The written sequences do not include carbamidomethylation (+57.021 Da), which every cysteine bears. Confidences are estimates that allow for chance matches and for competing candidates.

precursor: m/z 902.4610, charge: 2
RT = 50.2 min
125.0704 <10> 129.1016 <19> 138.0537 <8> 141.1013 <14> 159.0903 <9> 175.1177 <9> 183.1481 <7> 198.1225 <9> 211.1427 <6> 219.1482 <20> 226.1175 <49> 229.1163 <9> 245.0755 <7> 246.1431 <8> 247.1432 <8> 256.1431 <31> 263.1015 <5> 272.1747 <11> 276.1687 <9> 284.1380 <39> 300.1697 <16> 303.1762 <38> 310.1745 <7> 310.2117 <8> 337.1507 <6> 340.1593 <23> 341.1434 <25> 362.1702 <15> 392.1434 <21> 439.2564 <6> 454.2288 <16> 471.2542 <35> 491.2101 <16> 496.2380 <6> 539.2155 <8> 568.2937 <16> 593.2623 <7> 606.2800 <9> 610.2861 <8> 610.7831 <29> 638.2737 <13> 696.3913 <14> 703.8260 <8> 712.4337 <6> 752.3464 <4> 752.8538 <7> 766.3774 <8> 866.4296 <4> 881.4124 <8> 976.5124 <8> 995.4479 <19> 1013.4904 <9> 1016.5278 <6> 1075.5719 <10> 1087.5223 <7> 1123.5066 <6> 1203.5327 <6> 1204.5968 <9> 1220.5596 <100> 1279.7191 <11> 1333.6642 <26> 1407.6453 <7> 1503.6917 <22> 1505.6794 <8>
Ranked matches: {"VFDEFKPLVEEPQNL": 0.99}
Molecular formula: C84H126N18O26; Monoisotopic mass: 1802.9091 Da; Share of listed intensity explained: 30%; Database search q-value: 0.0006; Organism: Homo sapiens; Cleavage: one end was not made by the enzyme; Stretches of unproven order: V1-F2, P7-L8, P12-Q13, N14-L15
Peaks accounted for: 471.25 = y4, 1333.66 = b11, 340.16 = PQN internal, 392.14 = FDE internal, 219.15 = a2, 454.23 = y4-NH3, 568.29 = PLVEE internal, 491.21 = b4, 362.17 = b3, 638.27 = b5, 1075.57 = b9, 229.12 = y2-NH3, 610.29 = a5, 246.14 = y2, 539.22 = FDEF internal, 976.51 = b8, 247.14 = b2, 766.38 = b6, 310.21 = PLV internal, 439.26 = PLVE internal

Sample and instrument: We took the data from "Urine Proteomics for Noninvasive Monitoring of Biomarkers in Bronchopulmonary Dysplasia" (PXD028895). The sample was obtained from Homo sapiens. 50 µL urine processed by MStern Blotting (PVDF membrane-based 96-well digestion); LC-MS/MS on Q Exactive with data-dependent acquisition. Conditions of this sample: material: urine; time: within 72 hours of birth; extract: MStern Blotting tryptic digest. Enzyme: trypsin. Acquired on Q Exactive with HCD.